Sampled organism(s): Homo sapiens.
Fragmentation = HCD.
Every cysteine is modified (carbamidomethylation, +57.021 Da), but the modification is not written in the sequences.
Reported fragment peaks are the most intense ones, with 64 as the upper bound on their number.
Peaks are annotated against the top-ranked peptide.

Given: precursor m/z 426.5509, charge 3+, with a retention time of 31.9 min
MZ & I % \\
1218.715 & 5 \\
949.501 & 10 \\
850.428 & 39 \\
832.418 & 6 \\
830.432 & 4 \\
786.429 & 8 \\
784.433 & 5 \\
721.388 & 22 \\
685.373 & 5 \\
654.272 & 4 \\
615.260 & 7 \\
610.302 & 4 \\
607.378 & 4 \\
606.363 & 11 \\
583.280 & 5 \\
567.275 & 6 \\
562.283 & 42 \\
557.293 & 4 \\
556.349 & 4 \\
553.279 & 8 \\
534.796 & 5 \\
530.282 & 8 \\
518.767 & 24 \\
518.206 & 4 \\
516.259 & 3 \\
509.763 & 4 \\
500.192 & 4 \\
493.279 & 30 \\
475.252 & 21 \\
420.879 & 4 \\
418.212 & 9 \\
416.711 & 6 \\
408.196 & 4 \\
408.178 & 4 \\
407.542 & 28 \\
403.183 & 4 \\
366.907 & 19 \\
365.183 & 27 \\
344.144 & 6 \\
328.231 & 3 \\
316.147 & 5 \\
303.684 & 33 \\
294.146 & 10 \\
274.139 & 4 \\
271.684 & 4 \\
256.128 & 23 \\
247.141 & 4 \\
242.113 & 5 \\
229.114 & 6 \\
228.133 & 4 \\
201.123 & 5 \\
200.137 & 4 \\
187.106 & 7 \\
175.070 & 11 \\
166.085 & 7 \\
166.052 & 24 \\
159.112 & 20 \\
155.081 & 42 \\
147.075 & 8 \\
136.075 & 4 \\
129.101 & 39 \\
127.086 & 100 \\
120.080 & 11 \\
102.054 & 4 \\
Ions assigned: 166.05 [y1 +M(+15.99)]; 294.15 [y2 +K]; 365.18 [y3 +A]; 493.28 [y4 +K]; 247.14 [y4++]; 606.36 [y5 +I]; 303.68 [y5++]; 721.39 [y6 +D]; 850.43 [y7 +E]; 949.50 [y8 +V]; 475.25 [y8++]; 518.77 [y9++ +S]; 562.28 [y10++ +S]; 407.54 [y11+++ +P]; 155.08 [b2 +GP]; 242.11 [b3 +S]; 271.68 [y5-CH4SO++]; 786.43 [y7-CH4SO]; 832.42 [y7-H2O]; 416.71 [y7-H2O++]; 509.76 [y9-H2O++]; 530.28 [y10-CH4SO++]; 553.28 [y10-H2O++]; 654.27 [b7-H2O]; 127.09 [a2]; 147.08 [int(SS-CO)]; 159.11 [int(SV-CO)]; 175.07 [int(SS)]; 187.11 [int(SV)]; 200.14 [int(KA)]; 256.13 [int(SSV-H2O)]; 274.14 [int(SSV)]; 316.15 [int(SVE)]; 328.23 [int(KAK)]; 344.14 [int(VED)]; 403.18 [int(SSVE)]; 615.26 [int(PSSVED)]; 102.05 [immonium E]
Likeliest peptide: GPSSVEDIKAKM(+15.99), 0.99
Modifications: oxidation on M12
Precursor error: -1.9 ppm
Explained intensity: 78%
Source protein: Nucleophosmin (NPM1, P06748)
Species: Homo sapiens
Measured neutral mass: 1276.631 Da